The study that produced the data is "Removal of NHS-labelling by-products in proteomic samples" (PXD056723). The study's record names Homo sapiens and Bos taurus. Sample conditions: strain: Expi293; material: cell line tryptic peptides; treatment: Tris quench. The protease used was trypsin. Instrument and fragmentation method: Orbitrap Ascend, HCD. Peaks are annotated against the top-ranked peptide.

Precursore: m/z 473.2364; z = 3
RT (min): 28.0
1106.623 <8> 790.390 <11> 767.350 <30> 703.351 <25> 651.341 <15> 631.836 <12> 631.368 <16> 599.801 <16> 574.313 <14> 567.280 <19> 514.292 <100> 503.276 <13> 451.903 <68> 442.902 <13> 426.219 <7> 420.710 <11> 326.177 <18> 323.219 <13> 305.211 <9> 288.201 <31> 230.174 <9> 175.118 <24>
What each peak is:
  175.118 y1
  288.201 y2
  514.292 y4
  326.177 y5(2+)
  426.219 y7(2+)
  767.350 b4
  503.276 b2-CH4SO
  574.313 b3-CH4SO
  703.351 b4-CH4SO
  451.903 prec-CH4SO(3+)
  305.211 cleaved tag
Call: (tmtpro)-M(ox)DAEHPELR
Posterior probability: 0.99
Mods: a TMTpro tag on the N-terminus and oxidation on M1; Formula: C53[13C]7H97N15[15N]2O20S; Calculated monoisotopic mass: 1416.6992 Da; Precursor mass error: -8.3 ppm; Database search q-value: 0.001; Protein: Secernin-1 (SCRN1, Q12765); Organism: Homo sapiens; Observed mass: 1416.687 Da; Order not fixed by the main ion series: M1-D2, A3-E4, P6-E7